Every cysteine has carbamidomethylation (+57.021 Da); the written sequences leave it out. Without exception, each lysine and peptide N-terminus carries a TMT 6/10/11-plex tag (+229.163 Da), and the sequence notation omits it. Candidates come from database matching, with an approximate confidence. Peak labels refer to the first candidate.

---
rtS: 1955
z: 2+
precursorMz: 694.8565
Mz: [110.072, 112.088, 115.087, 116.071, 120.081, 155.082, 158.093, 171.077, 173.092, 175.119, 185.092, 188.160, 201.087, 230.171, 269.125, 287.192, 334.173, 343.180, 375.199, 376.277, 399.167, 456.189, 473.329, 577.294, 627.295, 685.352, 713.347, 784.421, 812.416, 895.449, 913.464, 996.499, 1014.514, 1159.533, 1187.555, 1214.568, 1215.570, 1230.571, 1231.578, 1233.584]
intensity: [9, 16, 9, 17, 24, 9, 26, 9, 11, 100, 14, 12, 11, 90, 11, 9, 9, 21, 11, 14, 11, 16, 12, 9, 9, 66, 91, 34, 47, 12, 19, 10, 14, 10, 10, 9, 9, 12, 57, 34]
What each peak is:
112.09 imm R-NH3
120.08 imm F
158.09 y1-NH3
175.12 y1
230.17 whole tag
287.19 b1
375.20 y3
577.29 y5
784.42 a5
812.42 b5
895.45 b6-H2O
913.46 b6
996.50 b7-H2O
1014.51 b7
Best hit: GYNFTTTAER
Posterior probability: 0.99
Next best: none in contention
Modified residues: only the fixed ones; Molecular formula: C58[13C]4H94N15[15N]O20; Error: +3.6 ppm; Explained intensity: 45%; Backbone bonds with an ion: 5 of 9; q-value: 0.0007; Source protein: Beta-actin-like protein 2 (Actbl2, Q8BFZ3); Location: 198-207; Protein's organism: Mus musculus; Precursor neutral mass: 1387.698 Da

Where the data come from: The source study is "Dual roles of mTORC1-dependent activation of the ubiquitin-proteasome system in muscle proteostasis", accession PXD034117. Source species: Mus musculus. Sample conditions: material: skeletal muscle. Proteins were digested with trypsin. The peptides were measured on Q Exactive HF.